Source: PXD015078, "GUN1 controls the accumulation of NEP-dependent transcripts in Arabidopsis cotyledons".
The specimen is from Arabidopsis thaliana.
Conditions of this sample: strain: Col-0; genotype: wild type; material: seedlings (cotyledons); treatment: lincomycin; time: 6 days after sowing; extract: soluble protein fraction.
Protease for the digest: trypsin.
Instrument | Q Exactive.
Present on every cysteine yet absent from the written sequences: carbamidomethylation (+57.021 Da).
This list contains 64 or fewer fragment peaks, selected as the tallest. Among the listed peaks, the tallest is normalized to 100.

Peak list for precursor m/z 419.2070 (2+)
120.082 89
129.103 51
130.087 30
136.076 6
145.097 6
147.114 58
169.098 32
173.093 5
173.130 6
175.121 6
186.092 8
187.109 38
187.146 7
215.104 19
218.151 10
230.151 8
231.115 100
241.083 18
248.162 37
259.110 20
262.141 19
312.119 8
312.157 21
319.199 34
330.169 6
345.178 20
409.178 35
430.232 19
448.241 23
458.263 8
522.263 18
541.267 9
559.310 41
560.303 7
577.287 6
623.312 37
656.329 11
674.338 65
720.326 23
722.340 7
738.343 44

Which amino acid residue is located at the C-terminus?
Lysine, K.

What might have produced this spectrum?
{"VDTLM(ox)DK": "99%"}

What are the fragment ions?
| m/z | ion |
|---|---|
| 129.103 | y_1-H2O |
| 130.087 | y_1-NH3 |
| 147.114 | y_1 |
| 187.109 | a_2 |
| 215.104 | b_2 |
| 262.141 | y_2 |
| 312.157 | y_5²⁺ |
| 330.169 | DTL internal |
| 345.178 | y_3-CH4SO |
| 409.178 | y_3 |
| 458.263 | y_4-CH4SO |
| 522.263 | y_4 |
| 559.310 | y_5-CH4SO |
| 623.312 | y_5 |
| 674.338 | y_6-CH4SO |
| 720.326 | y_6-H2O |
| 738.343 | y_6 |

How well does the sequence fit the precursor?
m/z (calc) = 419.2048; error = +5.3 ppm.

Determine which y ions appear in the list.
y1, y2, y3, y4, y5 and y6.